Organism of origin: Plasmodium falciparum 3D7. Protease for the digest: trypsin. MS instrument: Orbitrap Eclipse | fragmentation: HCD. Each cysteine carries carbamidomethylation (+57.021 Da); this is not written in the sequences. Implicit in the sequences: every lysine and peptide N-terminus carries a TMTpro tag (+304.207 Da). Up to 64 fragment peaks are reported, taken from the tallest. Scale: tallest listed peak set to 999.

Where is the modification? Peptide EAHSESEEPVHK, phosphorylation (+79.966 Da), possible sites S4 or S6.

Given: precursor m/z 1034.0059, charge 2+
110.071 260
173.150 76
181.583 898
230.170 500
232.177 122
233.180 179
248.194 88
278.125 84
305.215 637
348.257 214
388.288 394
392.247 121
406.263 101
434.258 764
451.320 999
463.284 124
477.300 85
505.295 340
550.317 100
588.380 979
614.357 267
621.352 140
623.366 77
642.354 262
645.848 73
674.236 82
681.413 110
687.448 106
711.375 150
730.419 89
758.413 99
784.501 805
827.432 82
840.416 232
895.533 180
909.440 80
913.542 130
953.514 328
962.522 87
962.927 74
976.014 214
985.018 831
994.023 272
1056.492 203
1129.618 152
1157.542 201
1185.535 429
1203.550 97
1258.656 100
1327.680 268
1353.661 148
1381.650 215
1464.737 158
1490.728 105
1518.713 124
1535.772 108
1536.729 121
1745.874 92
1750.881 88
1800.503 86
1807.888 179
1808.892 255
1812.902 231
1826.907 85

With the modification on S4 there is a fit to y7 at 1129.618 and y8 at 1258.656; with it on S6 there is not. site: S4 | peptide: EAHS[+79.9663]ESEEPVHK.

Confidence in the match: 0.99
Peak assignments: 451.320 [y1], 588.380 [y2], 687.448 [y3], 784.501 [y4], 913.542 [y5], 1129.618 [y7], 1258.656 [y8], 434.258 [b1], 505.295 [b2], 642.354 [b3], 895.533 [y5-H2O], 1327.680 [y9-H3PO4], 1464.737 [y10-H3PO4], 1535.772 [y11-H3PO4], 711.375 [b4-H3PO4], 840.416 [b5-H3PO4], 1056.492 [b7-H3PO4], 1185.535 [b8-H3PO4], 1381.650 [b10-H3PO4], 1518.713 [b11-H3PO4], 406.263 [a1], 477.300 [a2], 614.357 [a3], 985.018 [parent-H3PO4++], 110.071 [immonium H], 305.215 [cleaved tag]